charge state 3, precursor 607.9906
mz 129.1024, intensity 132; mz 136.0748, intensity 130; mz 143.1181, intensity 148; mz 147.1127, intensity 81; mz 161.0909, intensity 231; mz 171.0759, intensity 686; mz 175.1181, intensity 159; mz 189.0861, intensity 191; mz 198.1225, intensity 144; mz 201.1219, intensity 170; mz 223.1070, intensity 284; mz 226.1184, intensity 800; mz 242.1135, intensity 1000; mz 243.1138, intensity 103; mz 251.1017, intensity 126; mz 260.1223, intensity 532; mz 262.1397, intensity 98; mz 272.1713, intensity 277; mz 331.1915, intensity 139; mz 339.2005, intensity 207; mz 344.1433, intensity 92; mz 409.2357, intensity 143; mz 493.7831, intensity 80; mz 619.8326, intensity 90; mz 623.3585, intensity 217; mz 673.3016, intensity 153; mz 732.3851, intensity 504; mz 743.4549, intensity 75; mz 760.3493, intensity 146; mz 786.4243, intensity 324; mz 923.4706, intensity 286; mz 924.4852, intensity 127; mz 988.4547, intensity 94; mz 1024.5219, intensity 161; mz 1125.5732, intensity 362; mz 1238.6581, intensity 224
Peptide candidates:
  TSAVPQITTHYTIHPR (0.99)
Modifications: none | Molecular formula: C81H128N24O24 | Monoisotopic mass: 1820.9533 Da | Precursor mass error: -1.8 ppm | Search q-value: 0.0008 | Protein: Electron transfer flavoprotein-ubiquinone oxidoreductase, mitochondrial (Etfdh, Q6UPE1) | Residues: 35-50 | Neutral mass: 1820.950 Da | Cleavage: one end was not made by the enzyme | Stretches of unproven order: T1-S2, P5-Q6, T12-H14
Ions assigned:
136.07: immonium Y
161.09: a2
171.08: b2-H2O
175.12: y1
189.09: b2
198.12: internal PQ-CO
226.12: internal PQ
242.11: b3-H2O
260.12: b3
272.17: y2
339.20: internal PQI
619.83: y10++
623.36: y5
732.39: y12++
786.42: y6
923.47: y7
1024.52: y8
1125.57: y9
1238.66: y10

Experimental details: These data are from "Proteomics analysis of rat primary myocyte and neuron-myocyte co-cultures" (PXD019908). Biological source: Rattus norvegicus. Protease for the digest: trypsin. Spectrometer: Q Exactive.